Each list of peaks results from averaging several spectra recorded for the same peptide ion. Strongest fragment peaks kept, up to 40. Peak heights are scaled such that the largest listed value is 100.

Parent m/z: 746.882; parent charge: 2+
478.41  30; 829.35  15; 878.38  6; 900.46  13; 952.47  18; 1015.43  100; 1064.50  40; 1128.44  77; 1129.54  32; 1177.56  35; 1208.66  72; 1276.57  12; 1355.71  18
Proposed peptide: HM(ox)GWTEAADL(+6)IVK (confidence 90%)
PTMs: oxidation on M2 and a heavy SILAC label on L10
Calculated mass: 1491.7487 Da
Matched intensity: 53%
From protein: Isocitrate dehydrogenase [NADP] (icd, P08200)
Position in protein: 366-378
Organism: Escherichia coli
Ions assigned:
y4+: 478.41
b7+: 829.35
b8+: 900.46
b9+: 1015.43
y11+: 1208.66
y12+: 1355.71

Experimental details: Sample origin: Escherichia coli. The spectra were recorded with HCD fragmentation. Low-resolution MS/MS; allow 0.5 m/z on fragment masses.